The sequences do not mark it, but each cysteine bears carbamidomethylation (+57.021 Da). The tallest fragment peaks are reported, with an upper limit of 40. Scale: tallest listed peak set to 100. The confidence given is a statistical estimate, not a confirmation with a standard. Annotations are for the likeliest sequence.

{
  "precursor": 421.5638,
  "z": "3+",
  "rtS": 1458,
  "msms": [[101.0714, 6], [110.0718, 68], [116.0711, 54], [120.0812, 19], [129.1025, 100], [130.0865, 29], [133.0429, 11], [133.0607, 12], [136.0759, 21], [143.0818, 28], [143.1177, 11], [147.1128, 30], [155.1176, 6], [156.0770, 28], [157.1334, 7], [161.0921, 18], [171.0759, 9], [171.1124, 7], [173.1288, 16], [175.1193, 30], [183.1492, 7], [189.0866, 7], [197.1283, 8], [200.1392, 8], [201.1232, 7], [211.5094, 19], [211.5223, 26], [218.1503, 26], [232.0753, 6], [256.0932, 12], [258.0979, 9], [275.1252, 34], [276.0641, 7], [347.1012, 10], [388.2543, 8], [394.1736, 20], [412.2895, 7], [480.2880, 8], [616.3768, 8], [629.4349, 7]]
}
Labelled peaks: 147.1128 (y1), 218.1503 (y2), 388.2543 (y4), 629.4349 (y6), 480.2880 (y9^2), 189.0866 (b2), 129.1025 (y1-H2O), 130.0865 (y1-NH3), 200.1392 (y2-H2O), 201.1232 (y2-NH3), 171.0759 (b2-H2O), 161.0921 (a2), 133.0429 (imm C(cam))
Peptide candidates:
- STDCAVKLAVAK (confidence 0.99)
Modifications: only the fixed ones; Chemical formula: C53H95N15O18S; Calculated monoisotopic mass: 1261.6700 Da; Intensity explained: 36%; Cleavages seen: 6 of 11; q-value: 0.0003; Observed mass: 1261.670 Da; Order not shown by the fragments: S1-T2, C4-V6, K7-L8, A9-V10

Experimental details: Sample organism: Macrostomum lignano. Recorded for this sample: strain: DV1. The protease used was trypsin. Instrument used: Q Exactive. Fragmentation used: HCD.